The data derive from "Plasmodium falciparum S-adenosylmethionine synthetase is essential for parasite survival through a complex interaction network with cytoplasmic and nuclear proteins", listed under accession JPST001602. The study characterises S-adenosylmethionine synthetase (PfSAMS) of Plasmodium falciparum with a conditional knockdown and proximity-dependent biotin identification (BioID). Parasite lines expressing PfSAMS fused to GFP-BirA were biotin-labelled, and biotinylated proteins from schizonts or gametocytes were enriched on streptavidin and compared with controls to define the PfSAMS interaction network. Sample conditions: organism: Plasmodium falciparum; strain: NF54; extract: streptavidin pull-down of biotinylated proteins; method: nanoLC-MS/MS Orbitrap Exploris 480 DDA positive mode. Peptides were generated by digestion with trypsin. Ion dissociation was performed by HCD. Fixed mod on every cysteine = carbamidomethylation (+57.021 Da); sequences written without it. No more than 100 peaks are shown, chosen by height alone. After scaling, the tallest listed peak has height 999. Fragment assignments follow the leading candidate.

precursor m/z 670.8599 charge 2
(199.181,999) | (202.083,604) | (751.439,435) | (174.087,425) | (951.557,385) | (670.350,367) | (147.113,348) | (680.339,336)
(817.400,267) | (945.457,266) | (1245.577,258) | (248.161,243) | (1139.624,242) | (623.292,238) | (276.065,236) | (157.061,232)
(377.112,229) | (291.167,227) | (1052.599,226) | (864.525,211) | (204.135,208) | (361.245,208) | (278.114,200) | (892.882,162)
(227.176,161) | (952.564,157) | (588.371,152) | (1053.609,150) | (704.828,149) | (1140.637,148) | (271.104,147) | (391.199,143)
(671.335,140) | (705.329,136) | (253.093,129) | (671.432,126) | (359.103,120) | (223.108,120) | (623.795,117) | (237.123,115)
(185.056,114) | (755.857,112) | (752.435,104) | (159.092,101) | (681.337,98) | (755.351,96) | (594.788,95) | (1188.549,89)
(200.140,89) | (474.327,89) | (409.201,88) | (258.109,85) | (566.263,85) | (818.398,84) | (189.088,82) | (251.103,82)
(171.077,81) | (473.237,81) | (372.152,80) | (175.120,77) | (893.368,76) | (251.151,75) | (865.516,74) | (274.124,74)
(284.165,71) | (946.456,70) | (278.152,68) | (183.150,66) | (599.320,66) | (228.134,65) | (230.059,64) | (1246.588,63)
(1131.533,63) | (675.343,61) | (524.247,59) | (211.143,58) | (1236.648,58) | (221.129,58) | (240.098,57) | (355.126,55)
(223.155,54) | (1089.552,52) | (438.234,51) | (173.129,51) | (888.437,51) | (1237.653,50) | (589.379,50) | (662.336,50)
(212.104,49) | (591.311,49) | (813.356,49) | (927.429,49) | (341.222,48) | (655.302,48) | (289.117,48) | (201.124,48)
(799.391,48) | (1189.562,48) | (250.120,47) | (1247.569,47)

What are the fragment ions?
147.113 y1, 248.161 y2, 361.245 y3, 474.327 y4, 588.371 y5, 751.439 y6, 864.525 y7, 951.557 y8, 1052.599 y9, 1139.624 y10, 202.083 b2, 289.117 b3, 185.056 b2-NH3, 271.104 b3-H2O, 372.152 b4-H2O, 174.087 a2, 662.336 precursor-NH3++, 341.222 internal NIL, 391.199 internal LYN, 589.379 y5 M+1, 952.564 y8 M+1, 1053.609 y9 M+1, 1140.637 y10 M+1

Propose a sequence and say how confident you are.
NSSTSLYNILTK, 99%
Looks chimeric with: IICDTYGGWGAHGGGAFSGK, charge 3, m/z 670.98; its peaks: 204.135 y2, 227.176 b2, 291.167 y3, 438.234 y4, 680.339 y8, 817.400 y9, 888.437 y10, 945.457 y11, 1131.533 y12, 1188.549 y13, 1245.577 y14